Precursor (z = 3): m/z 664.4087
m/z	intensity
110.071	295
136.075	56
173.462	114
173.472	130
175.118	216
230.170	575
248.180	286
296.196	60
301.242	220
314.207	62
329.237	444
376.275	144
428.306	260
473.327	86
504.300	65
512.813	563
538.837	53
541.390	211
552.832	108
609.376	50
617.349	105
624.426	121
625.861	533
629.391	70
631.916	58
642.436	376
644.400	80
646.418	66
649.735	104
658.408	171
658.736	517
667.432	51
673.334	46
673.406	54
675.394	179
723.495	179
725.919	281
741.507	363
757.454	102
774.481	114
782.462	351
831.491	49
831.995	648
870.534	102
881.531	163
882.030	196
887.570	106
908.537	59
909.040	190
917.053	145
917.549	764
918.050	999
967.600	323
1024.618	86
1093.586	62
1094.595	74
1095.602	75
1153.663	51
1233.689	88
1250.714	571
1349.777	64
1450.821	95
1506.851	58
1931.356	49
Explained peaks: 175.118 y1+ +R, 646.418 y3+ +NK(tmt), 774.481 y4+ +Q, 1024.618 y6+ +HL, 512.813 y6++, 1153.663 y7+ +E, 1250.714 y8+ +P, 625.861 y8++, 1349.777 y9+ +V, 675.394 y9++, 1450.821 y10+ +T, 725.919 y10++, 782.462 y11++ +L, 831.995 y12++ +V, 329.237 b1+ +(tmt)-V, 428.306 b2+ +V, 541.390 b3+ +L, 642.436 b4+ +T, 741.507 b5+ +V, 967.600 b7+ +PE, 552.832 b8++ +H, 609.376 b9++ +L, 673.406 b10++ +Q, 629.391 y3-NH3+, 757.454 y4-NH3+, 870.534 y5-NH3+, 504.300 y6-NH3++, 1233.689 y8-NH3+, 617.349 y8-NH3++, 624.426 b4-H2O+, 723.495 b5-H2O+, 301.242 a1+, 658.408 p-H2O+++, 658.736 p-NH3+++, 296.196 internal-VLT-H2O, 314.207 internal-VLT, 110.071 imm H, 230.170 whole tag
Plausible peptides:
1) (tmt)-VVLTVPEHLQNK(tmt)R: 99%
Mods: a TMT 6/10/11-plex tag on the N-terminus and a TMT 6/10/11-plex tag on K12 | Elemental formula: C84[13C]8H157N23[15N]2O23 | Calculated mass: 1990.2093 Da | Bond coverage: 11 of 12 | Protein match: Alpha-mannosidase (CTHT_0067100, G0SGP6) | Protein's organism: Chaetomium thermophilum | Order taken from the database: N11-K12

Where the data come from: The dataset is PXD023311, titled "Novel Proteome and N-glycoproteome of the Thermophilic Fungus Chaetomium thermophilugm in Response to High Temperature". The sample was obtained from Thermochaetoides thermophila. Sample conditions: strain: CGMCC 3.17990; material: mycelium; medium: CCM medium; time: 3 days growth; temperature: 30, 50 and 55 °C mixed in one TMT set; fraction: 9. Cleaved with trypsin. MS2 spectra: HCD, acquired on Q Exactive Plus.